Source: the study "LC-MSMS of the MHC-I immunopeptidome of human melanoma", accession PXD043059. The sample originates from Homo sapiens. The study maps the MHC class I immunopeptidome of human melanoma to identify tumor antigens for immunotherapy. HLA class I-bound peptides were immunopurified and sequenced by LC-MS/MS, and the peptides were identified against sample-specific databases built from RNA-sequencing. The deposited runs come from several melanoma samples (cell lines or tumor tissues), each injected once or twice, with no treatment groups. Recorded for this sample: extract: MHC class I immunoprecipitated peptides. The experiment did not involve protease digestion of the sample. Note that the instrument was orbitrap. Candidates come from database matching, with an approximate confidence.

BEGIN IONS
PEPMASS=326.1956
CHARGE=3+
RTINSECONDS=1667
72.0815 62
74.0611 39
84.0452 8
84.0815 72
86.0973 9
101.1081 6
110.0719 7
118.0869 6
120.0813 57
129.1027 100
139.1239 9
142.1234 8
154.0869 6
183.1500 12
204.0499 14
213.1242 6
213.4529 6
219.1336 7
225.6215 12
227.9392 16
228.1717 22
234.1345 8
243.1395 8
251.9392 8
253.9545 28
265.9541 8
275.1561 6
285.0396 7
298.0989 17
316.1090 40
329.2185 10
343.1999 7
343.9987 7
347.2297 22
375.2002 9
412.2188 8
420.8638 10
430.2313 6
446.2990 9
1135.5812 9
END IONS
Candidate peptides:
1. KVDSTVKTV: 99%
Mods: none; Theoretical neutral mass: 975.5601 Da; Error: +5.0 ppm; Intensity explained: 39%; Bond coverage: 7 of 8; Neutral mass: 975.565 Da
What each peak is:
118.09	y1
219.13	y2
347.23	y3
446.30	y4
228.17	b2
343.20	b3
430.23	b4
329.22	y3-H2O
412.22	b4-H2O
101.11	a1
72.08	imm. V
74.06	imm. T
84.08	imm. K-NH3